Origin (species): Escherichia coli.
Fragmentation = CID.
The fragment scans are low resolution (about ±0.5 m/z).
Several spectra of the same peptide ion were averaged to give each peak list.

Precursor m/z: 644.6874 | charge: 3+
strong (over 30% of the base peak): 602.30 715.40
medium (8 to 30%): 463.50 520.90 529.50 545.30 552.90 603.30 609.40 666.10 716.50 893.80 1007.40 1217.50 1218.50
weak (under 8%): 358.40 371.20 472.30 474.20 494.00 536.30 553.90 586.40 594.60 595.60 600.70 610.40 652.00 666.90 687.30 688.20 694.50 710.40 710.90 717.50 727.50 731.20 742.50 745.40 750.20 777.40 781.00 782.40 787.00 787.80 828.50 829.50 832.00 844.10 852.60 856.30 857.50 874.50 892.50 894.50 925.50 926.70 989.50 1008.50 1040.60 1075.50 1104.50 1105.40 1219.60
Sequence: LGVTTSWFDPLIGADIVK
Est. probability: 0.99
Chemical formula: C91H142N20O26 | Theoretical neutral mass: 1931.0404 Da | Backbone bonds with an ion: 13 of 17 | Residues whose order the peaks leave open: L1-V3, D15-V17
Peak labels: 371.20 -> b4, 463.50 -> y9^2+, 472.30 -> b5, 474.20 -> y4, 520.90 -> y10^2+, 545.30 -> y5, 552.90 -> b10^2+, 602.30 -> y6, 603.30 -> y6 iso1, 609.40 -> b11^2+, 666.10 -> b12^2+, 687.30 -> y12^2+, 715.40 -> y7, 716.50 -> y7 iso1, 745.40 -> b7, 828.50 -> y8, 829.50 -> y8 iso1, 832.00 -> y15^2+, 892.50 -> b8, 893.80 -> b17^2+, 925.50 -> y9, 1007.40 -> b9, 1008.50 -> b9 iso1, 1040.60 -> y10, 1104.50 -> b10, 1105.40 -> b10 iso1, 1217.50 -> b11, 1218.50 -> b11 iso1